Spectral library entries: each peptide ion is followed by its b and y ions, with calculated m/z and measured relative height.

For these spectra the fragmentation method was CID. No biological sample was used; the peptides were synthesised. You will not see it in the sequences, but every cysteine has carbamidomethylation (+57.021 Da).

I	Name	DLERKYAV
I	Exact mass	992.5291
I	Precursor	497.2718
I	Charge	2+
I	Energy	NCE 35
#peak_mz | Relative intensity | Ion
189.123 | 0.100 | y2
229.118 | 0.120 | b2
318.695 | 0.090 | y5++
352.187 | 0.050 | y3
358.161 | 0.060 | b3
383.216 | 0.100 | y6++
403.214 | 0.290 | b6++
438.732 | 0.730 | b7++
439.758 | 1.000 | y7++
480.282 | 0.200 | y4
514.262 | 0.050 | b4
636.383 | 0.180 | y5
642.357 | 0.280 | b5
765.425 | 0.120 | y6
805.420 | 0.170 | b6
876.457 | 0.090 | b7

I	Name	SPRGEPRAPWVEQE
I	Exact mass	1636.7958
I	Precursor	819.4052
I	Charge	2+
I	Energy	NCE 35
#peak_mz | Relative intensity | Ion
276.119 | 0.020 | y2
341.193 | 0.040 | b3
398.215 | 0.040 | b4
426.228 | 0.010 | b8++
504.230 | 0.020 | y4
527.257 | 0.610 | b5
556.280 | 0.010 | y9++
567.794 | 0.020 | b10++
617.328 | 0.060 | b11++
624.310 | 0.030 | b6
649.312 | 0.030 | y11++
681.849 | 0.600 | b12++
690.309 | 0.070 | y5
727.363 | 0.480 | y12++
745.879 | 0.510 | b13++
775.889 | 0.050 | y13++
780.411 | 0.120 | b7
787.362 | 0.300 | y6
851.448 | 0.030 | b8
858.399 | 0.060 | y7
1014.500 | 0.020 | y8
1111.553 | 1.000 | y9
1240.596 | 0.010 | y10
1297.617 | 0.150 | y11
1362.691 | 0.050 | b12

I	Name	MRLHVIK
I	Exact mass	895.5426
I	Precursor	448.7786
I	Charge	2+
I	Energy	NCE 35
#peak_mz | Relative intensity | Ion
147.113 | 0.160 | y1
260.197 | 0.220 | y2
269.650 | 0.030 | b4++
288.149 | 0.040 | b2
305.208 | 0.070 | y5++
319.184 | 0.250 | b5++
359.265 | 0.070 | y3
375.726 | 0.220 | b6++
401.233 | 0.020 | b3
496.324 | 0.020 | y4
538.292 | 0.230 | b4
609.408 | 0.130 | y5
637.360 | 0.690 | b5
750.444 | 1.000 | b6

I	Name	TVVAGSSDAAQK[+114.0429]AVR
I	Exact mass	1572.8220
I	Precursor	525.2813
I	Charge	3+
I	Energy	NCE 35
#peak_mz | Relative intensity | Ion
173.116 | 0.070 | y3++
201.123 | 0.080 | b2
300.192 | 0.030 | b3
371.229 | 0.020 | b4
573.797 | 0.010 | y10++
602.314 | 0.160 | b7
637.826 | 0.210 | y12++
687.360 | 1.000 | y13++

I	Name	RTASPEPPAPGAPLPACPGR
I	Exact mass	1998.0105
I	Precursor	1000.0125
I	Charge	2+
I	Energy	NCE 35
#peak_mz | Relative intensity | Ion
329.193 | 0.030 | y3
416.225 | 0.010 | b4
489.224 | 0.010 | y4
513.278 | 0.030 | b5
615.317 | 0.040 | b13++
642.321 | 0.610 | b6
657.314 | 0.050 | y6
679.356 | 0.050 | y14++
739.373 | 0.020 | b7
835.920 | 0.020 | y17++
836.426 | 0.010 | b8
867.451 | 0.070 | y8
907.463 | 0.090 | b9
912.957 | 0.010 | b19++
938.488 | 0.030 | y9
1061.537 | 0.020 | b11
1092.562 | 0.100 | y11
1132.575 | 0.060 | b12
1163.599 | 0.050 | y12
1260.652 | 0.020 | y13
1342.711 | 0.110 | b14
1357.704 | 1.000 | y14
1510.801 | 0.030 | b16
1583.800 | 0.050 | y16
1670.832 | 0.040 | y17
1741.869 | 0.020 | y18
1824.906 | 0.020 | b19
1842.917 | 0.030 | y19

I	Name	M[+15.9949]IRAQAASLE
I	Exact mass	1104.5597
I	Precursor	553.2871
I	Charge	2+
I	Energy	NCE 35
#peak_mz | Relative intensity | Ion
261.145 | 0.333 | y2
348.177 | 0.359 | y3
379.703 | 0.128 | b7++
417.228 | 0.051 | b3
419.214 | 0.154 | y4
423.227 | 0.487 | y8++
479.769 | 0.923 | y9++
488.265 | 0.077 | b4
490.251 | 0.154 | y5
616.324 | 0.205 | b5
618.309 | 0.026 | y6
687.361 | 0.282 | b6
689.346 | 0.051 | y7
758.398 | 1.000 | b7
845.448 | 0.897 | y8
958.532 | 0.461 | y9

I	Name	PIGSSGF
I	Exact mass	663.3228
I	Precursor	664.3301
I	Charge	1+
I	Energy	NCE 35
#peak_mz | Relative intensity | Ion
211.144 | 0.180 | b2
223.108 | 0.140 | y2
268.166 | 0.540 | b3
310.140 | 0.430 | y3
355.198 | 0.830 | b4
397.172 | 0.150 | y4
442.230 | 0.500 | b5
454.193 | 1.000 | y5
499.251 | 0.360 | b6
567.277 | 0.470 | y6